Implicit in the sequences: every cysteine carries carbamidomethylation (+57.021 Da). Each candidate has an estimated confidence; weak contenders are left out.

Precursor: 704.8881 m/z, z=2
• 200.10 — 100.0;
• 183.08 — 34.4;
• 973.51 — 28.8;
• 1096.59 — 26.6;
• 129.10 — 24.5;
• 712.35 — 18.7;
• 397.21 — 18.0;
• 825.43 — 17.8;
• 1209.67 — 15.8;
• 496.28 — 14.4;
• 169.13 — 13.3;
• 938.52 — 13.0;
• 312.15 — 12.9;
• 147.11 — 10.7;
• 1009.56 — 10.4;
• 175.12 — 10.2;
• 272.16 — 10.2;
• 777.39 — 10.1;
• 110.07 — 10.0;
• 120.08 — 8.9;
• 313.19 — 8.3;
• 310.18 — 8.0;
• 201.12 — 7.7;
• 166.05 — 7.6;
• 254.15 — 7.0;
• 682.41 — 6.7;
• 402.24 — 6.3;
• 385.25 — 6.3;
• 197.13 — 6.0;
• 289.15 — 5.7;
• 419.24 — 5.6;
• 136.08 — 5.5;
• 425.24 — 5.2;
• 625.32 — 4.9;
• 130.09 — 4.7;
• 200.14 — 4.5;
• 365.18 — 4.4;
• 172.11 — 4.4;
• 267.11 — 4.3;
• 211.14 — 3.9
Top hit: AQISALLSEVSYK
P(correct): 99%
PTMs: none
Elemental formula: C63H105N15O21
Calculated mass: 1407.7609 Da
Mass error: +0.5 ppm
Intensity explained: 71%
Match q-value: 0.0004
Measured neutral mass: 1407.762 Da
Peak annotations:
129.10: y1-18
130.09: y1-17
136.08: Imm-Y
147.11: y1
172.11: a2
183.08: b2-17
200.10: b2
201.12: int IS
254.15: int ISA-18
272.16: int ISA
310.18: y2
313.19: b3
385.25: int ISAL
397.21: y3
496.28: y4
625.32: y5
712.35: y6
825.43: y7
938.52: y8
1009.56: y9
1096.59: y10
1209.67: y11

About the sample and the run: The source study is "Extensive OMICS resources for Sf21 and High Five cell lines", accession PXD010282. The study's record names Spodoptera frugiperda and Trichoplusia ni. Recorded for this sample: strain: Sf21; material: cells; extract: tryptic peptides, high pH reversed-phase prefractionated; method: MaxQuant Andromeda peak list, HCD FTMS. The digest was prepared with trypsin. These are deconvoluted peaks, so an ion of higher charge, the precursor included, can appear at its 1+ m/z.